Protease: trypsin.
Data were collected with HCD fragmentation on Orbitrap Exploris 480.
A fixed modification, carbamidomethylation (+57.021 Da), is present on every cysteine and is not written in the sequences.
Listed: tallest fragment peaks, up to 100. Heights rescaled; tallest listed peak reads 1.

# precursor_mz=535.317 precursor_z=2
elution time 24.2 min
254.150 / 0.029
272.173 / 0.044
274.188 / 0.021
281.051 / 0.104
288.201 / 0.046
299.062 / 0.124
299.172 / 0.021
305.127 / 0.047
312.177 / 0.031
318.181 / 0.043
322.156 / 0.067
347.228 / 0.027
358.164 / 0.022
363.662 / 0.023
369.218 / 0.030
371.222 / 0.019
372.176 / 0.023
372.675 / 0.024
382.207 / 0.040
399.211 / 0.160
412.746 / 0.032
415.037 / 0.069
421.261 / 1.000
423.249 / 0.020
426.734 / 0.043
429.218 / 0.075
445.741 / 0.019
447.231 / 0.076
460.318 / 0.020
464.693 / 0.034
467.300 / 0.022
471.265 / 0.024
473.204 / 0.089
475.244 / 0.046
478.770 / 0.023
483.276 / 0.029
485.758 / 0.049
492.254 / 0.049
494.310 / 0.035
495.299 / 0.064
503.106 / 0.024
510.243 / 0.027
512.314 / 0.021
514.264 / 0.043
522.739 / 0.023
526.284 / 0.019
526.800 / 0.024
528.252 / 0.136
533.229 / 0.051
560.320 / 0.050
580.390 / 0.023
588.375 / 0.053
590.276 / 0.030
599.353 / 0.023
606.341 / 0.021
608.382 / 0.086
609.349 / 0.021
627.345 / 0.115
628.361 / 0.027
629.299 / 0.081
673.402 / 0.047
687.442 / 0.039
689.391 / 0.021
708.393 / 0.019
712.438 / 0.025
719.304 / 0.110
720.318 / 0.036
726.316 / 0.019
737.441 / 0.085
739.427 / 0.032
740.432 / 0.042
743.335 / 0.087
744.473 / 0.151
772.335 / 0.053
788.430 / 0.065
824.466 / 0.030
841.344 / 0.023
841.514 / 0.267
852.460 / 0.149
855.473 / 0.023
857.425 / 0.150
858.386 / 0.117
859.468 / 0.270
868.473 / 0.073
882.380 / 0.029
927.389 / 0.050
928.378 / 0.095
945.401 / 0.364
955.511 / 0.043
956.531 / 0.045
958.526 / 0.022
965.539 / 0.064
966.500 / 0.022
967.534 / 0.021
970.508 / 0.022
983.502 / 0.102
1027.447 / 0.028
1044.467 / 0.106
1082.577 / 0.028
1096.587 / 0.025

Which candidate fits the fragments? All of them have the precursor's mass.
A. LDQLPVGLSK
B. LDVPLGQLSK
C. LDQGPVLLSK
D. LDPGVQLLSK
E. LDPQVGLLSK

Choice D, LDPGVQLLSK.

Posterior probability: 99%
Peak annotations: 254.15 (internal PGV) | 347.23 (y3) | 382.21 (internal PGVQ) | 412.75 (y8-NH3++) | 421.26 (y8++) | 460.32 (y4) | 478.77 (y9++) | 526.80 (precursor-NH3++) | 588.38 (y5) | 687.44 (y6) | 744.47 (y7) | 841.51 (y8) | 956.53 (y9)